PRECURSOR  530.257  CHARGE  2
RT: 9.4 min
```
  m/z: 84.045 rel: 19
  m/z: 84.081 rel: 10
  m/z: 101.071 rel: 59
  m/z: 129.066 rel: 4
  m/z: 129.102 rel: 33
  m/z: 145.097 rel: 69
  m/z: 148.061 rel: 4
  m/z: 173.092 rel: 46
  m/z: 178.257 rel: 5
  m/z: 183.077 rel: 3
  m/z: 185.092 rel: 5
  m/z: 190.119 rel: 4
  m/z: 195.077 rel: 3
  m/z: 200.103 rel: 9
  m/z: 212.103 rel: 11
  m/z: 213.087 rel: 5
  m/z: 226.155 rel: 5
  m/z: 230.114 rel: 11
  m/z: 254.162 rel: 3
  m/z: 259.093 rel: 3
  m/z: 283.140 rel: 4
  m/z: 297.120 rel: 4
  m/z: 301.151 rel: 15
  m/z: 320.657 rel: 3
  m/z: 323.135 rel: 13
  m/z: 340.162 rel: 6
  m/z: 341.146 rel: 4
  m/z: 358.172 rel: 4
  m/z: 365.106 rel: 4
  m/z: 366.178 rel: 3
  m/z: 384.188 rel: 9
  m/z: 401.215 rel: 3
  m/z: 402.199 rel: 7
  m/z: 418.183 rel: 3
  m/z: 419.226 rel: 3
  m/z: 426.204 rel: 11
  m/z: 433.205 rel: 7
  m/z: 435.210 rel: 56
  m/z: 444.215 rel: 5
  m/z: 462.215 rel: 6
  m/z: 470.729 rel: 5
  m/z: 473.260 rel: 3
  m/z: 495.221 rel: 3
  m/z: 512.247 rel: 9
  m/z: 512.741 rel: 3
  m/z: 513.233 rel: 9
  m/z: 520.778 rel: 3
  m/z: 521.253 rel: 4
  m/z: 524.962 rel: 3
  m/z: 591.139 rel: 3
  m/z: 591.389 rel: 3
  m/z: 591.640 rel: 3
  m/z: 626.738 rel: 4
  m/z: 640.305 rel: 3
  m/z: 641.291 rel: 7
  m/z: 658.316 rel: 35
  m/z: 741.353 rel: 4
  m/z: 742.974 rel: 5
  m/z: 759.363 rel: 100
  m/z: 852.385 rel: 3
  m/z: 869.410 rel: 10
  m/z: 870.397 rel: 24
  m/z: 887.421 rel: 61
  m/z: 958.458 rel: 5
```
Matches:
* TAQTQPREE (near certain, 99%)
Calculated monoisotopic mass: 1058.4993 Da
Explained intensity: 79%
Bond coverage: 6 of 8
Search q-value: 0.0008
Observed mass: 1058.499 Da
Specificity: one end was not made by the enzyme
Residues whose order the peaks leave open: Q5-P6, R7-E8
Annotated peaks: 84.05 imm E-H2O, 101.07 imm Q, 145.10 a2, 148.06 y1, 173.09 b2, 200.10 internal AQ, 212.10 internal QT-H2O, 230.11 internal QT, 254.16 internal PR, 259.09 y2-H2O, 283.14 b3-H2O, 301.15 b3, 320.66 y5-H2O++, 340.16 internal QTQ-H2O, 358.17 internal QTQ, 384.19 b4-H2O, 402.20 b4, 433.21 y3, 435.21 y7-H2O++, 444.22 y7++, 470.73 y8-H2O++, 512.25 b5-H2O, 513.23 b5-NH3, 521.25 p-H2O++, 640.31 y5-H2O, 641.29 y5-NH3, 658.32 y5, 741.35 y6-H2O, 759.36 y6, 869.41 y7-H2O, 870.40 y7-NH3, 887.42 y7, 958.46 y8

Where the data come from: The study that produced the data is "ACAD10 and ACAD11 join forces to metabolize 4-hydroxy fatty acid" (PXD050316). Source organism: Homo sapiens. Sample conditions: material: cell lysate affinity pull-down; extract: anti-HA pull-down. The digestion used Glu-C. The instrument in this experiment was Orbitrap Fusion Lumos; ions were fragmented by HCD.